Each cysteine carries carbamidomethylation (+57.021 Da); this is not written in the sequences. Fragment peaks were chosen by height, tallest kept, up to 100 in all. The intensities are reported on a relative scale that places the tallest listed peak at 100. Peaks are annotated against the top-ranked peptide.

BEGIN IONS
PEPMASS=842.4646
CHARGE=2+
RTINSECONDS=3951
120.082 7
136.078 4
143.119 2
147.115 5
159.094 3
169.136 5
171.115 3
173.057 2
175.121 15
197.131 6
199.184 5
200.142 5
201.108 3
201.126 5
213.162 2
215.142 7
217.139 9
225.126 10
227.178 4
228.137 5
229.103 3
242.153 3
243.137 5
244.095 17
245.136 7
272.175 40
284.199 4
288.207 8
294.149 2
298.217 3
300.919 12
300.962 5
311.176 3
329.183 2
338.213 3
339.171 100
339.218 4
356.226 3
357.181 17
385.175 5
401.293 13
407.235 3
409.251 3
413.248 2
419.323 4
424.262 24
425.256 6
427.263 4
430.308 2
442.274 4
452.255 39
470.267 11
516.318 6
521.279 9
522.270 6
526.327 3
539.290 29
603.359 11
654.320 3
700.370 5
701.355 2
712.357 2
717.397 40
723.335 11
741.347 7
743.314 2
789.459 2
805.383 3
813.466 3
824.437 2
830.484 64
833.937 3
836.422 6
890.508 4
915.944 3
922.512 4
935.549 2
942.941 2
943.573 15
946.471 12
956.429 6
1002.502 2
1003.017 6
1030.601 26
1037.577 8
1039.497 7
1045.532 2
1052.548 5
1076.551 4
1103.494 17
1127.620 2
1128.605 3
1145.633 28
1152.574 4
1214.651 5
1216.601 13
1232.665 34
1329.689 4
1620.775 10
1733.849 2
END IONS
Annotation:
- 175.121: y1 +R
- 288.207: y2 +L
- 401.293: y3 +L
- 516.318: y4 +D
- 603.359: y5 +S
- 717.397: y6 +N
- 830.484: y7 +I
- 943.573: y8 +I
- 1030.601: y9 +S
- 1145.633: y10 +D
- 1232.665: y11 +S
- 225.126: b2 +(pyro)-QL
- 339.171: b3 +N
- 452.255: b4 +L
- 539.290: b5 +S
- 654.320: b6 +D
- 741.347: b7 +S
- 700.370: y6-NH3
- 813.466: y7-NH3
- 407.235: y7-NH3²⁺
- 1127.620: y10-H2O
- 1128.605: y10-NH3
- 1214.651: y11-H2O
- 521.279: b5-H2O
- 723.335: b7-H2O
- 836.422: b8-H2O
- 197.131: a2
- 311.176: a3
- 424.262: a4
- 199.184: internal II-CO
- 200.142: internal LN-CO
- 201.126: internal LS
- 227.178: internal II
- 228.137: internal LN
Peptide matches:
1. (pyro)-QLNLSDSIINSDLLR (almost certain)
Formula: C72H122N20O26
Calculated monoisotopic mass: 1682.8839 Da
Mass error: +18.2 ppm
Residues whose order the peaks leave open: Q1-L2

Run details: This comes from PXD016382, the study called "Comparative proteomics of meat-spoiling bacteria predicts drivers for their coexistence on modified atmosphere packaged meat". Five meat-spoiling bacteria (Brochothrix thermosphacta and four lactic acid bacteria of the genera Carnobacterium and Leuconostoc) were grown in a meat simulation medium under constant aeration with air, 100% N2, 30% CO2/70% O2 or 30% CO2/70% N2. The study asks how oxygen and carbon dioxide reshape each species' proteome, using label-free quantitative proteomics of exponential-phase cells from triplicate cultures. Peptides were produced with trypsin as the protease. MS2 spectra: HCD, acquired on Q Exactive HF-X.